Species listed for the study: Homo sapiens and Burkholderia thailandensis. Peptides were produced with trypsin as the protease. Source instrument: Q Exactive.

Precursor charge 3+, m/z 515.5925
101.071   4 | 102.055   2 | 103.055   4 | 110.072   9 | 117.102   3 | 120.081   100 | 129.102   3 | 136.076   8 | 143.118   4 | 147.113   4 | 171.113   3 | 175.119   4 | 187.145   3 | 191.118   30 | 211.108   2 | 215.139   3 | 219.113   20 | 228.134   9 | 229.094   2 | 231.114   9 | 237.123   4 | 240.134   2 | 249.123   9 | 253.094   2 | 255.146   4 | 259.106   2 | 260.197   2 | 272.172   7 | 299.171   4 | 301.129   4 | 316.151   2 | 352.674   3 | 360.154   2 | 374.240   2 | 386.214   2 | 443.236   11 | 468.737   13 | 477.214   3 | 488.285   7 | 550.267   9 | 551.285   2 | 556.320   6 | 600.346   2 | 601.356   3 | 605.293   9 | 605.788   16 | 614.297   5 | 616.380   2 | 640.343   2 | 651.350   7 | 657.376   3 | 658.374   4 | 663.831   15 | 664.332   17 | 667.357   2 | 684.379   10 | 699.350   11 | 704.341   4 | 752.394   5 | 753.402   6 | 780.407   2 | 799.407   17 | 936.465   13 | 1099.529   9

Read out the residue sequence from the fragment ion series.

Neutral mass 1543.756 Da (precursor m/z 515.5925, 3+).

Here is the y series, read from the C-terminus and starting from water plus a proton (19.018):
y1 175.119: +156.101 = R
y2 272.172: +97.053 = P
y3 386.214: +114.042 = N
y4 443.236: +57.022 = G
y5 556.320: +113.084 = L/I
y6 684.379: +128.059 = Q
y7 799.407: +115.028 = D
y8 936.465: +137.058 = H
y9 1099.529: +163.064 = Y
MH+ minus the last y ion: 445.23 = a gap, left open

These singly charged ions give only part of the sequence: <445.23>YHDQLGNPR. I and L are not distinguished.

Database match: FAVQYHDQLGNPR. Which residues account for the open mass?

FAVQ weighs 445.233, for the gap of 445.23.
The whole peptide comes to 1543.753 Da, against 1543.756 measured.

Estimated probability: 0.99
Labelled peaks: 101.071 -> immonium Q, 110.072 -> immonium H, 120.081 -> immonium F, 136.076 -> immonium Y, 143.118 -> internal AV-28, 171.113 -> internal AV, 175.119 -> y1, 191.118 -> a2, 219.113 -> b2, 228.134 -> internal VQ, 253.094 -> internal HD, 255.146 -> y2-17, 272.172 -> y2, 299.171 -> internal AVQ, 301.129 -> internal YH, 386.214 -> y3, 443.236 -> y4, 468.737 -> y8^2, 550.267 -> y9^2, 556.320 -> y5, 605.293 -> y10-18^2, 605.788 -> y10-17^2, 614.297 -> y10^2, 663.831 -> y11^2, 664.332 -> y11^2 M+1, 667.357 -> y6-17, 684.379 -> y6, 699.350 -> y12^2, 799.407 -> y7, 936.465 -> y8, 1099.529 -> y9